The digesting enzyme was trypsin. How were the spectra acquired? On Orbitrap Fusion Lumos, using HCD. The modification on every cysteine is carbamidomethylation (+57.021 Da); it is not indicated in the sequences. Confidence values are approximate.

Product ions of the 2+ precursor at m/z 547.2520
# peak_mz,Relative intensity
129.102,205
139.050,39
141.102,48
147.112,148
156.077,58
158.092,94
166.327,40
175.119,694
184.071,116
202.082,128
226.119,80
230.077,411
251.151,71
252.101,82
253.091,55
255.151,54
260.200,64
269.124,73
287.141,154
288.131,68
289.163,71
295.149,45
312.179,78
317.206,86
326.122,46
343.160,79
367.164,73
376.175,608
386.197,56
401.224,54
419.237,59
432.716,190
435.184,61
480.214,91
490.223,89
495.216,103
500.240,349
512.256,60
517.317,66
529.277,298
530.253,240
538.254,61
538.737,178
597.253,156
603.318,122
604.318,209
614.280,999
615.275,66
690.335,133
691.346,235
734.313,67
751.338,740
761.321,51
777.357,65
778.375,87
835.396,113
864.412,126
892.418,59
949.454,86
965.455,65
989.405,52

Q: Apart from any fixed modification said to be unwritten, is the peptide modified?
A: No, none.

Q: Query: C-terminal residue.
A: Residue: arginine (R).

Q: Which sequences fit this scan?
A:
* NDLHNGMHR - 99%

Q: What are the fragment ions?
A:
ion	m/z
y1-NH3	158.092
y1	175.119
a2	202.082
b2	230.077
int. LH	251.151
y2-NH3	295.149
y2	312.179
b3	343.160
y6^2	376.175
y7^2	432.716
b4	480.214
y8^2	490.223
y4	500.240
parent-H2O^2	538.254
parent-NH3^2	538.737
y5-NH3	597.253
y5	614.280
y6-NH3	734.313
y6	751.338
y7	864.412

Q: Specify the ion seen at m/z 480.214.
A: The ion at m/z 480.214 is b4, corresponding to the first 4 residues (NDLH), charge 1+.

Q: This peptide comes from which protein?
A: Stabilin-2 (Stab2, Q8R4U0), residues 1220 to 1228.